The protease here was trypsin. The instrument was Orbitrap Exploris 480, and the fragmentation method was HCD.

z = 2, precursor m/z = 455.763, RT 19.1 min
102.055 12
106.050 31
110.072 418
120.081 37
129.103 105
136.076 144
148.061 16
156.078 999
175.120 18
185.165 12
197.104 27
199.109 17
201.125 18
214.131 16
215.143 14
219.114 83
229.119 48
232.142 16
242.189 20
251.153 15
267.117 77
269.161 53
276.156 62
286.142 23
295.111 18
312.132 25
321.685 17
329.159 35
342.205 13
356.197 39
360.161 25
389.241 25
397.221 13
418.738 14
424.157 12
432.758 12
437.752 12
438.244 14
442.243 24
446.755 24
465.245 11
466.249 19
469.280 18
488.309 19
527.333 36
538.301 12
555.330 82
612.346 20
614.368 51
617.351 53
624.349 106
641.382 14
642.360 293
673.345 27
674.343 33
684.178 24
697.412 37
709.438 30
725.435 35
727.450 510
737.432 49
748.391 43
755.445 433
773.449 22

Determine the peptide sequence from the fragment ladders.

The precursor is at m/z 455.763, its charge is 2+, and its neutral mass is 909.511 Da.

We read the y series from the C-terminus, starting from water plus a proton (19.018):
y1 156.078: +137.060 = H
y2 269.161: +113.083 = L/I
y3 356.197: +87.036 = S
y4 469.280: +113.083 = L/I
Delta mass, final y ion to intact peptide (MH+): 441.24 = an unresolved gap

b ions in order from the N-terminus, measured from a proton (1.007):
b2 214.131: +213.124 = maybe G + R, or N + V; order not shown
b3 329.159: +115.028 = D
b4 442.243: +113.084 = L/I
b5 555.330: +113.087 = L/I
b6 642.360: +87.030 = S
b7 755.445: +113.085 = L/I
Beyond the last b ion, up to the whole peptide (MH+, less water): 137.06 = H

Sequence with mass gaps: <213.124>DLLSLH. L is written for L/I.

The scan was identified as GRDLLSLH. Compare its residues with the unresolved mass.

Gap 213.124 -> GR (213.123)
Calculated mass 909.503 Da; observed 909.511 Da.

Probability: 0.99
Fragment ions:
156.078 → y1
269.161 → y2
356.197 → y3
469.280 → y4
214.131 → b2
329.159 → b3
442.243 → b4
555.330 → b5
642.360 → b6
321.685 → b6²⁺
755.445 → b7
251.153 → y2-H2O
418.738 → y7-NH3²⁺
197.104 → b2-NH3
312.132 → b3-NH3
538.301 → b5-NH3
624.349 → b6-H2O
737.432 → b7-H2O
527.333 → a5
614.368 → a6
727.450 → a7
446.755 → p-H2O²⁺
201.125 → internal LS
229.119 → internal DL
342.205 → internal DLL
110.072 → immonium H